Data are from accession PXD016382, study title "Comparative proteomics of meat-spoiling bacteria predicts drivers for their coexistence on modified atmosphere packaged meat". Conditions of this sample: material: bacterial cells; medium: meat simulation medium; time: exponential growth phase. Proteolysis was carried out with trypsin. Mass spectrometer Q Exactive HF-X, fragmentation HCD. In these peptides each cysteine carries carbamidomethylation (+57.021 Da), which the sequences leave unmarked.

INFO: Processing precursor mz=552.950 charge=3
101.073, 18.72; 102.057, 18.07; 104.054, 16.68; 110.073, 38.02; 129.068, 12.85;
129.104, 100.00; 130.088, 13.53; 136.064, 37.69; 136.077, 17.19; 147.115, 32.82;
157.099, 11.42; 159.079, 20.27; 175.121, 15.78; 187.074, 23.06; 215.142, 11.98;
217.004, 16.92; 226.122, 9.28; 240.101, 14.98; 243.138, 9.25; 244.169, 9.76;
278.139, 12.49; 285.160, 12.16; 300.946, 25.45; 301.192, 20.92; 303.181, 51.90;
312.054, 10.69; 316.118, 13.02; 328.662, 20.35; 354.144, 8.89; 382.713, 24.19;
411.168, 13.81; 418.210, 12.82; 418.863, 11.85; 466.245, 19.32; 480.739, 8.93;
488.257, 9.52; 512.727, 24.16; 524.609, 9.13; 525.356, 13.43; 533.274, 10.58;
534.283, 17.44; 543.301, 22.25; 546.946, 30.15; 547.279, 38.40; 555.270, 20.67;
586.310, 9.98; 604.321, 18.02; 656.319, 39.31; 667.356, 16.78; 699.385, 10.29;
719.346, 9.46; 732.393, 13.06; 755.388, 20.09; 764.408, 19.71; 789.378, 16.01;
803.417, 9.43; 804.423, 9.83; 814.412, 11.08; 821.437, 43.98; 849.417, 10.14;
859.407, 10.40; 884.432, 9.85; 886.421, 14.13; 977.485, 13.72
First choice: ENNKATIMVTHDQR, probability 99%
Mods: none; Elemental formula: C67H113N23O24S; Cleavages seen: 7 of 13; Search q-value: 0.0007; Protein's organism: Brochothrix thermosphacta; Order not fixed by the main ion series: E1-K4, A5-M8
Ion assignments: 303.181 y2 | 656.319 y5 | 547.279 p-NH3+++ | 110.073 imm H | 546.946 p-H2O+++ | 301.192 internal KAT | 555.270 y4 | 328.662 y5++ | 755.388 y6 | 101.073 imm Q | 102.057 a1 | 104.054 imm M | 175.121 y1 | 418.210 y3 | 278.139 y4++ | 586.310 y10++ | 354.144 internal THD